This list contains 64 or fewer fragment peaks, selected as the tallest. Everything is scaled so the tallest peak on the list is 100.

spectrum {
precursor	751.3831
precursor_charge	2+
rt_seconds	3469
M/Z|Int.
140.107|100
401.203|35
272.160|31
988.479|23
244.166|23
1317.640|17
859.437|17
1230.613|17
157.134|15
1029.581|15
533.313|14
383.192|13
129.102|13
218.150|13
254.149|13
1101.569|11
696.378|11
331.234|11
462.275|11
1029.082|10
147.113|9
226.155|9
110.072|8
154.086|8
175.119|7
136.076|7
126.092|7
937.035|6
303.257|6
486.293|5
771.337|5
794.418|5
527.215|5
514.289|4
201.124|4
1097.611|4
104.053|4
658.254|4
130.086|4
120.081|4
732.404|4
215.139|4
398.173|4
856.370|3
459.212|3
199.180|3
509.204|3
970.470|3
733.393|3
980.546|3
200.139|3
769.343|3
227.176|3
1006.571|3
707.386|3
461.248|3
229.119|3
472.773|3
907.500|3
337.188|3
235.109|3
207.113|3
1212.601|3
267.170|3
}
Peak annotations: [(147.113, "y1"), (218.150, "y2"), (331.234, "y3"), (462.275, "y4"), (533.313, "y5"), (696.378, "y6"), (859.437, "y7"), (988.479, "y8"), (1101.569, "y9"), (1230.613, "y10"), (1317.640, "y11"), (272.160, "b2"), (401.203, "b3"), (514.289, "b4"), (129.102, "y1-H2O"), (130.086, "y1-NH3"), (200.139, "y2-H2O"), (201.124, "y2-NH3"), (970.470, "y8-H2O"), (1212.601, "y10-H2O"), (254.149, "b2-H2O"), (383.192, "b3-H2O"), (157.134, "a1"), (244.166, "a2"), (486.293, "a4"), (207.113, "YA-CO internal"), (235.109, "YA internal"), (398.173, "YYA internal"), (459.212, "SEIE internal"), (527.215, "EYYA internal"), (104.053, "M immonium"), (136.076, "Y immonium")]
Proposed sequence: K(prop)SEIEYYAMLAK - 90%
Modifications: propionylation on K1
Monoisotopic mass: 1500.7534 Da
Intensity explained: 59%
Backbone bonds with an ion: 11 of 11
Species: Homo sapiens
Measured neutral mass: 1500.752 Da

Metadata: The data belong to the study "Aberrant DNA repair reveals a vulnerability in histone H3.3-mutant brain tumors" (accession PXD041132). The sample was obtained from Homo sapiens. Conditions of this sample: strain: U2OS; material: cells (histone gel bands from total extract). The peptides result from digestion with trypsin. Run on Q Exactive HF, fragmented with HCD.